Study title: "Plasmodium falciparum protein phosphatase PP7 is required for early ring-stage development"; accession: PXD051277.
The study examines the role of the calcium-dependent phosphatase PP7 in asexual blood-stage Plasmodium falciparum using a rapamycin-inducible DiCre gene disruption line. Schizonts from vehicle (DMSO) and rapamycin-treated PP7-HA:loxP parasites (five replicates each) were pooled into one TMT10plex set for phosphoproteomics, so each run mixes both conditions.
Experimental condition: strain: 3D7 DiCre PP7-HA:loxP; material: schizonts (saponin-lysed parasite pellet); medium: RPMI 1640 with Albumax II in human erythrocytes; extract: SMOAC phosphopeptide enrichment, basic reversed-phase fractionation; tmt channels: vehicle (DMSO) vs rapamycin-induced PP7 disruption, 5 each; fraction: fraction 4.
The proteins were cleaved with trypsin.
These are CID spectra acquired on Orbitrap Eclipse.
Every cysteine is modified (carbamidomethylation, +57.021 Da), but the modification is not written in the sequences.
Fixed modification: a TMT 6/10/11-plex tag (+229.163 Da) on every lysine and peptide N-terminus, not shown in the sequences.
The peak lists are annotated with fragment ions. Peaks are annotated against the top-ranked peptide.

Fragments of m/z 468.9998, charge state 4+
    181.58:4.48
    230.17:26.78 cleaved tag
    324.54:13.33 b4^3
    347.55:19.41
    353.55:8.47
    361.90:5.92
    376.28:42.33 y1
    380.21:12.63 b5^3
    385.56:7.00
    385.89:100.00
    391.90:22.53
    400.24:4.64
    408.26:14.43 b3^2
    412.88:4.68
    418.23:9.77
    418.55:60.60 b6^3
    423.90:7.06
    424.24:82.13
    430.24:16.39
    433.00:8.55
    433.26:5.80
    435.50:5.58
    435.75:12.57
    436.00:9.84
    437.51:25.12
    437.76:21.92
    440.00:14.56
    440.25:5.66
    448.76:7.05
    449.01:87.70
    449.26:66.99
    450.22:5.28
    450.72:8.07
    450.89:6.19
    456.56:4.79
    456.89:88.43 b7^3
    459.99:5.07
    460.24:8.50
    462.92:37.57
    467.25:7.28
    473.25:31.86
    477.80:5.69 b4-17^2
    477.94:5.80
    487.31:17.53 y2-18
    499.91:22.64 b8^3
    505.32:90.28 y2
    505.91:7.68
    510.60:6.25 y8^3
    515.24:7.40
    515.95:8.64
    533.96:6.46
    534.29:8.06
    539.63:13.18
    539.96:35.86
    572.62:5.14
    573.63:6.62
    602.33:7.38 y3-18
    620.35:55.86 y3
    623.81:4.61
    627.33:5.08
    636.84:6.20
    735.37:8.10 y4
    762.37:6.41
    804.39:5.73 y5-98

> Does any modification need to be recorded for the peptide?
Yes. What should be reported: phosphorylation on S5.

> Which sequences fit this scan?
1) NNKRS(+79.97)DDEK 99%

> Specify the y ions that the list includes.
y1, y2, y3, y4 and y8.